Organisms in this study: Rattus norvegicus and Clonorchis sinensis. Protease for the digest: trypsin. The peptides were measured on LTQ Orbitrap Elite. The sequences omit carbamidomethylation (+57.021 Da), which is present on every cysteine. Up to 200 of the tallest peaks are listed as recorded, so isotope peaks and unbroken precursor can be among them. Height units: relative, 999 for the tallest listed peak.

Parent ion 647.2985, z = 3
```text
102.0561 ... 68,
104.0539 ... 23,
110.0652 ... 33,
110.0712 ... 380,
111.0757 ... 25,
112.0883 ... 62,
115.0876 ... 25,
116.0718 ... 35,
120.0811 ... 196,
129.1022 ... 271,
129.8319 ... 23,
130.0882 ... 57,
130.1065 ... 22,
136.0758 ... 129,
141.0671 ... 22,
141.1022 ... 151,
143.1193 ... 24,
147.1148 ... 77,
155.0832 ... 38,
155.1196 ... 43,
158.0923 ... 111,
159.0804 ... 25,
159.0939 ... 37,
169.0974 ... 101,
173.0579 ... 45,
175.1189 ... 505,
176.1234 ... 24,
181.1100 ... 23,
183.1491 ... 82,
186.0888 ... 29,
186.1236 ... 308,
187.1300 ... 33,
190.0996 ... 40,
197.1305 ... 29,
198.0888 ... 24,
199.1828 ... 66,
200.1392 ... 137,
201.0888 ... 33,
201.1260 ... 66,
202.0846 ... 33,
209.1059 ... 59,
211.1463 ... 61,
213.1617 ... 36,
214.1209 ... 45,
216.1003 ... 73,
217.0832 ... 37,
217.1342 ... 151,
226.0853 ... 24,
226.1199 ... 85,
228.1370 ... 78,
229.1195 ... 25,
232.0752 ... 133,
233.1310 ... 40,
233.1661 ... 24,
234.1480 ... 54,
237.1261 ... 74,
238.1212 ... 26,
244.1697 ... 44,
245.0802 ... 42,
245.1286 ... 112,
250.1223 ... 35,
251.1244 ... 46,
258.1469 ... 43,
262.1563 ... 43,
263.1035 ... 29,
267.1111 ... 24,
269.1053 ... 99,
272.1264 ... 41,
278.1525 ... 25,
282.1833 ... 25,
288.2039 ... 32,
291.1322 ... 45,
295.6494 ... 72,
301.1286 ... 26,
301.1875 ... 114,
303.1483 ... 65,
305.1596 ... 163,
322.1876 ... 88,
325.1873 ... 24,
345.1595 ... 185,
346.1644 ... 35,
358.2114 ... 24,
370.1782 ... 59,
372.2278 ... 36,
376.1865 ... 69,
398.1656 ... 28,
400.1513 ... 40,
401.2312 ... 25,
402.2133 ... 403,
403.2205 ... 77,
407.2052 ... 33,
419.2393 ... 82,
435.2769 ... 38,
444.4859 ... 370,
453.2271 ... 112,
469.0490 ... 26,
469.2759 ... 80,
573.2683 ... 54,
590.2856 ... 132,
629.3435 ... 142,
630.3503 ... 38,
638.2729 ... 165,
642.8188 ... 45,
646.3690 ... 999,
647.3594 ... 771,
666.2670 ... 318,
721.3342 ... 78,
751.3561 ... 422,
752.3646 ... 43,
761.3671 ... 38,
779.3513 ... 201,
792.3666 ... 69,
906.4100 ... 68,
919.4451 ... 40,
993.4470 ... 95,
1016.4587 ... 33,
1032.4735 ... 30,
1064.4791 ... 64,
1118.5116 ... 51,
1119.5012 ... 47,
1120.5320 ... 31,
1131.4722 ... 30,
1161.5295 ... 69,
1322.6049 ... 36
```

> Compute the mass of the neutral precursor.
It is 1938.874 Da, since (m/z − 1.00728) × 3 gives that value.

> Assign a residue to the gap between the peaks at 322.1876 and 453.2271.
Subtraction gives 131.0395, which matches the residue mass of methionine (M) (131.0405).

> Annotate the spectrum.
| m/z | ion |
|---|---|
| 175.1189 | y1 |
| 322.1876 | y2 |
| 453.2271 | y3 |
| 590.2856 | y4 |
| 295.6494 | y4²⁺ |
| 721.3342 | y5 |
| 792.3666 | y6 |
| 906.4100 | y7 |
| 993.4470 | y8 |
| 1064.4791 | y9 |
| 1161.5295 | y10 |
| 666.2670 | b5 |
| 779.3513 | b6 |
| 158.0923 | y1-NH3 |
| 305.1596 | y2-NH3 |
| 573.2683 | y4-NH3 |
| 303.1483 | b2-NH3 |
| 1016.4587 | b9-H2O |
| 638.2729 | a5 |
| 751.3561 | a6 |
| 282.1833 | internal IPA |
| 102.0561 | imm. E |
| 104.0539 | imm. M |
| 110.0712 | imm. H |
| 112.0883 | imm. R-NH3 |
| 120.0811 | imm. F |
| 136.0758 | imm. Y |
| 111.0757 | imm. H+i |
| 176.1234 | y1+i |
| 752.3646 | a6+i |

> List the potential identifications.
YRECGIPASNAMHMFR
Confidence in the match: almost certain, 99%

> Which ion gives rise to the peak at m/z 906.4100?
The signal at m/z 906.4100 is annotated y7: the last 7 residues (NAMHMFR), charge 1+.

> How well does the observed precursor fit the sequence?
+4.4 ppm, based on a calculated m/z of 647.2957.

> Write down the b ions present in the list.
b5 and b6.

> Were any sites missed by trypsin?
It contains 1, located after R2.